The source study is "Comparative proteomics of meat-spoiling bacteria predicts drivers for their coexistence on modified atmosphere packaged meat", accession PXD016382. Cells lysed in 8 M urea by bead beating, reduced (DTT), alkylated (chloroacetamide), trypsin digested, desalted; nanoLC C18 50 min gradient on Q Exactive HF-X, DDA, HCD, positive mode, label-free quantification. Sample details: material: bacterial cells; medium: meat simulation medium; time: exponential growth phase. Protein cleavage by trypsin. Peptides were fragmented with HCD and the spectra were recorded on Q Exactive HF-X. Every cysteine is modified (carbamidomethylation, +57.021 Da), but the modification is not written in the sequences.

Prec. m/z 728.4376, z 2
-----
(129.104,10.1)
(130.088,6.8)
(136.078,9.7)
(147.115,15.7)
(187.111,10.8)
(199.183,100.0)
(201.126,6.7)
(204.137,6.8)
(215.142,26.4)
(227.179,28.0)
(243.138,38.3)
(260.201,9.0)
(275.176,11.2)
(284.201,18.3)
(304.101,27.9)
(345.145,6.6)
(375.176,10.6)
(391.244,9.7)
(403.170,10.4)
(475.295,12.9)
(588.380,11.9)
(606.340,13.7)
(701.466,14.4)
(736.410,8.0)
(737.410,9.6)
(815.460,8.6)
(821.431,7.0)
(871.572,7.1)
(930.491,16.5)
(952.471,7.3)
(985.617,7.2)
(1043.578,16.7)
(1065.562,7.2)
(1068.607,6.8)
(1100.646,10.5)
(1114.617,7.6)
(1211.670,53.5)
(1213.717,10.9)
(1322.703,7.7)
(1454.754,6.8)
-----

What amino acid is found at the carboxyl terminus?
Lysine, written K.

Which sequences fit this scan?
LELDNGLIISIAGK - secure

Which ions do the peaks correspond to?
129.104 = y1-H2O; 130.088 = y1-NH3; 147.115 = y1; 187.111 = y2-NH3; 204.137 = y2; 215.142 = a2; 243.138 = b2; 275.176 = y3; 284.201 = int GLI; 475.295 = y5; 588.380 = y6; 701.466 = y7; 871.572 = y9; 985.617 = y10; 1068.607 = b10; 1100.646 = y11